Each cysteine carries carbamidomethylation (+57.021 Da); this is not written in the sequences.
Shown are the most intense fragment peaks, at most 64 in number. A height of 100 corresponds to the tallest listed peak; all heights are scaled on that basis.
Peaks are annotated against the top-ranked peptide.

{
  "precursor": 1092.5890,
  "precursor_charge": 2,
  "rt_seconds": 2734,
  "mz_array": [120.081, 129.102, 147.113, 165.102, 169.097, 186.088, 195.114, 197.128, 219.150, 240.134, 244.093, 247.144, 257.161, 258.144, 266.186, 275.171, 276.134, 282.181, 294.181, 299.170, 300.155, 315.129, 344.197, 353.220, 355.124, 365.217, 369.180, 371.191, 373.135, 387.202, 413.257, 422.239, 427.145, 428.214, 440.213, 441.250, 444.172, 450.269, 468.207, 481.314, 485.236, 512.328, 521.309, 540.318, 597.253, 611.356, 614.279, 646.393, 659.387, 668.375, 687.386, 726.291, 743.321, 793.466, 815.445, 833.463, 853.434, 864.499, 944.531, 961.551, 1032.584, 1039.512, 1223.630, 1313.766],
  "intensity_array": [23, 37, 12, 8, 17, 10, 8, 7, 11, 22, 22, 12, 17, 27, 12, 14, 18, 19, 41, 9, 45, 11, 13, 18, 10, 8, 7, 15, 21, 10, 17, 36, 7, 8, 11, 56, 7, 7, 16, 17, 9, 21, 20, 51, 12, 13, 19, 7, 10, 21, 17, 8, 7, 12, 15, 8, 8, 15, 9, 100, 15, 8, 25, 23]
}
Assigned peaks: immonium F = 120.08; y1-H2O = 129.10; y1 = 147.11; internal-PA = 169.10; internal-AN = 186.09; internal-PP = 195.11; internal-PV = 197.13; internal-VF-CO = 219.15; internal-NE = 244.09; internal-VF = 247.14; y2-H2O = 257.16; y2-NH3 = 258.14; y2 = 275.17; internal-FQ = 276.13; internal-PAI = 282.18; internal-PPV = 294.18; internal-LAN = 299.17; b3 = 300.16; internal-ANE = 315.13; internal-PVF = 344.20; internal-PAIA = 353.22; internal-NEE-H2O = 355.12; internal-APPV = 365.22; b4 = 371.19; internal-NEE = 373.14; y3 = 422.24; internal-LANE = 428.21; internal-PPVF = 441.25; internal-ANEE = 444.17; internal-PAIAP = 450.27; b5-NH3 = 468.21; b5 = 485.24; y4 = 521.31; internal-PPVFV = 540.32; b6-NH3 = 597.25; b6 = 614.28; y5 = 668.38; internal-PPVFVF = 687.39; b7-NH3 = 726.29; b7 = 743.32; y7 = 864.50; y8-NH3 = 944.53; y8 = 961.55; y9 = 1032.58; b10 = 1039.51; b12 = 1223.63; y12 = 1313.77
Call: ADLANEEKPAIAPPVFVFQK (high, 99%)
Monoisotopic mass: 2183.1627 Da
Error: +0.4 ppm
Intensity explained: 82%
Backbone bonds with an ion: 15 of 19
Neutral mass: 2183.163 Da
Residues whose order the peaks leave open: A1-L3, P9-A10, P14-V15

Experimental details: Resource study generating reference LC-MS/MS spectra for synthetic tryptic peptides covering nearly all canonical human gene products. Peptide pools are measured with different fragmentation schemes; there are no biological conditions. Sample conditions: run type: standard. Fragmentation technique: HCD. Material: synthetic peptides.